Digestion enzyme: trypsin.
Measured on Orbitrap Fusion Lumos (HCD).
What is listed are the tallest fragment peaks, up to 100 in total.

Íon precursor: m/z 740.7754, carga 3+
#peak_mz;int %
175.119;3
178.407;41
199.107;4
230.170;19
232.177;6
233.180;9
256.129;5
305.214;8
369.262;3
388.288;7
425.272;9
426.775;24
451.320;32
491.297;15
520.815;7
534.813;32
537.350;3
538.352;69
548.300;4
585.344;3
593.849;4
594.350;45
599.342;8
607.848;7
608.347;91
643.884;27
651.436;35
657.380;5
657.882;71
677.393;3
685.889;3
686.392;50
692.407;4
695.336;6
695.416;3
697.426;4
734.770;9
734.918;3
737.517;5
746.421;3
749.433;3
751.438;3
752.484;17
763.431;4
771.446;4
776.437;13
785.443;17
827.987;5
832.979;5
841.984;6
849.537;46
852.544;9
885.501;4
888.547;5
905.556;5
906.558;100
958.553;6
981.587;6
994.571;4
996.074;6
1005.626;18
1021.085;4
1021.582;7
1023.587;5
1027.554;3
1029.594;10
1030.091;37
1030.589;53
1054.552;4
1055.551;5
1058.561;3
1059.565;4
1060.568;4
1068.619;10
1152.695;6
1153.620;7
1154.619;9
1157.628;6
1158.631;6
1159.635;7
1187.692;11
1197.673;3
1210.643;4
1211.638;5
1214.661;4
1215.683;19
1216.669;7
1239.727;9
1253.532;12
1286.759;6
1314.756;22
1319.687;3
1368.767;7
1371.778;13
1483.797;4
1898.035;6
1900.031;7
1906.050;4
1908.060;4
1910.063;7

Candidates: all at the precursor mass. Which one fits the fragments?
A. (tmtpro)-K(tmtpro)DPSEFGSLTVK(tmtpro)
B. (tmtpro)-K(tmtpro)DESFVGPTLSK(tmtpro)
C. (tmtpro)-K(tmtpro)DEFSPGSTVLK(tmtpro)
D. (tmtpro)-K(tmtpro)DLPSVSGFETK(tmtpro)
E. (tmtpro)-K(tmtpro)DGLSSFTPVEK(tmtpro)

Answer: B, (tmtpro)-K(tmtpro)DESFVGPTLSK(tmtpro). Match counts for b and y ions: 10 for A, 30 for B, 14 for C, 9 for D and 9 for E.

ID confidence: 99%
Fragment assignments: internal-PT (199.107), internal-GPT (256.129), tag ion (305.214), b1²⁺ (369.262), y5²⁺ (425.272), b2²⁺ (426.775), y1 (451.320), b3²⁺ (491.297), b4²⁺ (534.813), y2 (538.352), b5-H2O²⁺ (599.342), b5²⁺ (608.347), y3 (651.436), b6²⁺ (657.882), b7-H2O²⁺ (677.393), b7²⁺ (686.392), precursor-H2O³⁺ (734.770), b8²⁺ (734.918), b1 (737.517), y4 (752.484), b9-H2O²⁺ (776.437), b9²⁺ (785.443), b10-H2O²⁺ (832.979), b10²⁺ (841.984), y5 (849.537), b2 (852.544), b11²⁺ (885.501), y6-H2O (888.547), y6 (906.558), b3 (981.587), y7 (1005.626), b4 (1068.619), y8 (1152.695), a5 (1187.692), b5-H2O (1197.673), b5 (1215.683), y9 (1239.727), a6 (1286.759), b6 (1314.756), y10 (1368.767), b7 (1371.778), y11 (1483.797)